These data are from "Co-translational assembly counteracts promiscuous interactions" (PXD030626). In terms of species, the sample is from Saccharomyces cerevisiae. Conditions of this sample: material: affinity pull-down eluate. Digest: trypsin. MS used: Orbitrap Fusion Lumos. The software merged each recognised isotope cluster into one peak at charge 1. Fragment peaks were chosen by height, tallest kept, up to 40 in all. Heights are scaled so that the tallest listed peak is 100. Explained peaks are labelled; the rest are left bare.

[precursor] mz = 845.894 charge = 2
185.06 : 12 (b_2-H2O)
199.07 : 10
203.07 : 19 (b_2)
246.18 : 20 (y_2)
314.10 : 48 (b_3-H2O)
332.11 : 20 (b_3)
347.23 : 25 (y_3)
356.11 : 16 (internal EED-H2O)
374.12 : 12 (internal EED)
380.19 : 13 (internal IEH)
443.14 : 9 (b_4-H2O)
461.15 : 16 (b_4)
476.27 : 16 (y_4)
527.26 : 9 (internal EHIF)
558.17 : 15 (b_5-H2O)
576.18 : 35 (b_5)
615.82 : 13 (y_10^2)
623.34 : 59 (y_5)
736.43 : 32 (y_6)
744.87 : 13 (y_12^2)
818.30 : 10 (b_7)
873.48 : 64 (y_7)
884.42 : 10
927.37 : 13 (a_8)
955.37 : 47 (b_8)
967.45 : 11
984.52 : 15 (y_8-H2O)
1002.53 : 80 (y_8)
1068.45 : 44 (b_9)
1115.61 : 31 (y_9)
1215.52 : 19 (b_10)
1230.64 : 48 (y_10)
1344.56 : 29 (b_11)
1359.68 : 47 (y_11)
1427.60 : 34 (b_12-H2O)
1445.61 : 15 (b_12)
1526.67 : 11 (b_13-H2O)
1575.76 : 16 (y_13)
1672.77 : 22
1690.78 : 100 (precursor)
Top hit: DSEEDIEHIFETVK [high]
Modifications: none
Chemical formula: C73H111N17O29
Peptide ends: one end was not made by the enzyme